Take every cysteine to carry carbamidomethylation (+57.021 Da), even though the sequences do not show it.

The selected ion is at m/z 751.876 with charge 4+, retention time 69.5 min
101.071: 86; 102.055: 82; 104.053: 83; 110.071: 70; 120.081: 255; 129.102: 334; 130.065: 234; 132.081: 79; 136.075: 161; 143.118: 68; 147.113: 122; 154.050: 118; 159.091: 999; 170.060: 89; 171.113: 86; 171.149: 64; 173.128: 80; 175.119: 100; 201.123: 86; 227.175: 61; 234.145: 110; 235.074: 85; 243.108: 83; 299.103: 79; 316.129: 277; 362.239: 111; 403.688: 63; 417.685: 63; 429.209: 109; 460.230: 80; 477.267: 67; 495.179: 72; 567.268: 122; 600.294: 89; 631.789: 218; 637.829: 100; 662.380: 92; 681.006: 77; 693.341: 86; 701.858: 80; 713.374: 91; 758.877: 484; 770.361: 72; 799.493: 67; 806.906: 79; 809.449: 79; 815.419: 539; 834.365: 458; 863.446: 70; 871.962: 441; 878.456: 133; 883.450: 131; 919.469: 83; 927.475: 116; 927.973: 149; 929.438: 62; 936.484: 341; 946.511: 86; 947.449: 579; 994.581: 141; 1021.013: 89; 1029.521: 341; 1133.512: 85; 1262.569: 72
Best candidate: SM[Oxidation]GGKEDLIWELLNQAQEHFGKDKSK (prob. 0.99)
Calculated monoisotopic mass: 3003.4760 Da
Explained intensity: 77%
Bond coverage: 16 of 25
Precursor neutral mass: 3003.475 Da
Peak labels: immonium W 159.091, b9 947.449, y14++ 815.419, y13++ 758.877, b8 834.365, y15++ 871.962, y16++ 936.484, y17++ 1029.521, y1-H2O 129.102, int. WE 316.129, immonium F 120.081, b11++ 631.789, y16-NH3++ 927.973, b9-CH4SO 883.450, y1 147.113, b10++ 567.268, y16-H2O++ 927.475, y3 362.239, y2 234.145, y11++ 637.829, y6 662.380, y17-NH3++ 1021.013, immonium Q 101.071, y12-NH3++ 693.341, y8 946.511, b2 235.074, int. NQ 243.108, immonium M 104.053, immonium E 102.055, y12++ 701.858, y14-NH3++ 806.906, y7 809.449, b8-CH4SO 770.361, b11 1262.569, y15-NH3++ 863.446, immonium H 110.071, y4 477.267, b8++ 417.685, b9-H2O 929.438, int. LI 227.175

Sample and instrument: Taxonomy: Homo sapiens. Recorded for this sample: material: ejaculated spermatozoa. Proteolytic enzyme: trypsin. Fragmentation type: HCD.